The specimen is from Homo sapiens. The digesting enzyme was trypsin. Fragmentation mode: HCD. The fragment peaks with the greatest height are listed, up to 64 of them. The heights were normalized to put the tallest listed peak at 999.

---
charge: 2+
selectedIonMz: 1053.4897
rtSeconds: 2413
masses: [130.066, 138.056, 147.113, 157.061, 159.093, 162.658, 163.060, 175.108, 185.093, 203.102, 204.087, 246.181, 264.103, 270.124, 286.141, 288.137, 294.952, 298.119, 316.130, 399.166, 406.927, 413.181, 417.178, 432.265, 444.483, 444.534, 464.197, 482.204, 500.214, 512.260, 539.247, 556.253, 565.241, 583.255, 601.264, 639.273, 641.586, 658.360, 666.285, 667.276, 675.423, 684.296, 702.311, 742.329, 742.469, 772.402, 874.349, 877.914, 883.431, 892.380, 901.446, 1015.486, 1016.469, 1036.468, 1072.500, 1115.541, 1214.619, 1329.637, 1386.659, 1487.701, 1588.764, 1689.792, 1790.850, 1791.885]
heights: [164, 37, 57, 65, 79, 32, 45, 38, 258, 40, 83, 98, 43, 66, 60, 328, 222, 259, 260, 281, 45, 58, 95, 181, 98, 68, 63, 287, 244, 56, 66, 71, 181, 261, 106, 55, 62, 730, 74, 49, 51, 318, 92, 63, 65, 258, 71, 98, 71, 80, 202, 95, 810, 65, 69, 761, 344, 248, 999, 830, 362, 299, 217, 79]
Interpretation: EWTTTTGDVVN(deam)ENPEWVK
Match probability: 99%
Elemental formula: C93H136N22O34 | Calculated monoisotopic mass: 2104.9589 Da | Error: +2.8 ppm | Share of listed intensity explained: 74% | Taxon: Homo sapiens | Observed mass: 2104.965 Da
Assigned peaks: 1386.659 y(12), 1487.701 y(13), 1016.469 y(8), 1115.541 y(9), 658.360 y(5), 1588.764 y(14), 1214.619 y(10), 288.137 a(2), 1689.792 y(15), 399.166 b(3)-H2O, 316.130 b(2), 298.119 b(2)-H2O, 185.093 int(TT-H2O), 772.402 y(6), 1329.637 y(11), 500.214 b(4)-H2O, 1790.850 y(16), 901.446 y(7), 432.265 y(3), 601.264 b(5)-H2O, 246.181 y(2), 417.178 b(3), 702.311 b(6)-H2O, 892.380 b(8), 159.093 immonium W, 874.349 b(8)-H2O, 883.431 y(7)-H2O, 1072.500 b(10)-H2O, 413.181 int(PEW), 147.113 y(1), 203.102 int(TT), 175.108 int(TT-CO)